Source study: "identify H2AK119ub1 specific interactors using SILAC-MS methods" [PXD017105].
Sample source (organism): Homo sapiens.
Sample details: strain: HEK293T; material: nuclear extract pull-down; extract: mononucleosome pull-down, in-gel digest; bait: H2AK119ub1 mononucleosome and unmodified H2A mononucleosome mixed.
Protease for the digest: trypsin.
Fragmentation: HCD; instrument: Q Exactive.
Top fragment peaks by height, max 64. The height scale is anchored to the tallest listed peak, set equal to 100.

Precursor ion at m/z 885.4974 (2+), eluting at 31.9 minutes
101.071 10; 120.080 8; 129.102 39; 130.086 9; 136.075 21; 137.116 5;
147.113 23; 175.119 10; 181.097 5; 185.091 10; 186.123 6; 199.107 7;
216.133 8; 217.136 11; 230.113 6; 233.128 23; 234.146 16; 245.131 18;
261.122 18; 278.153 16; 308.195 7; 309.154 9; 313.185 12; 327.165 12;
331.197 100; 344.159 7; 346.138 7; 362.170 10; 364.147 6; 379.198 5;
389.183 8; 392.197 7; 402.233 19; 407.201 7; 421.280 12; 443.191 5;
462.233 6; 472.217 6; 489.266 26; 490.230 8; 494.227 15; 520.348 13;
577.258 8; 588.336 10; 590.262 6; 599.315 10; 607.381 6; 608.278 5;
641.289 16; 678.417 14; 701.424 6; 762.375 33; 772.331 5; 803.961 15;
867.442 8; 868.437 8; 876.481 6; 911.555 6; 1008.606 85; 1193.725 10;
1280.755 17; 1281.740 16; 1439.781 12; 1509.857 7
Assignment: YPTQSGKPPLLVSAPSK
Assignment confidence: 99%
Mods: none
Calculated mass: 1768.9723 Da
Bond coverage: 14 of 16
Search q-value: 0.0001
Organism: Homo sapiens
Observed mass: 1768.980 Da
Stretches of unproven order: G6-K7, P9-L10
Fragment ions: 147.113 y1, 234.146 y2, 331.197 y3, 402.233 y4, 489.266 y5, 588.336 y6, 701.424 y7, 911.555 y9, 1008.606 y10, 1193.725 y12, 1280.755 y13, 1509.857 y15, 803.961 y16(2+), 261.122 b2, 362.170 b3, 490.230 b4, 577.258 b5, 762.375 b7, 1439.781 b14, 129.102 y1-18, 130.086 y1-17, 216.133 y2-18, 313.185 y3-18, 344.159 b3-18, 472.217 b4-18, 233.128 a2, 462.233 a4, 876.481 prec-18(2+), 181.097 internal PT-18, 185.091 internal PS, 186.123 internal GK, 199.107 internal PT, 230.113 internal TQ, 308.195 internal PPL, 309.154 internal PTQ-18, 327.165 internal PTQ, 421.280 internal PPLL, 520.348 internal PPLLV, 599.315 internal PTQSGK, 607.381 internal PPLLVS, 101.071 immonium Q, 136.075 immonium Y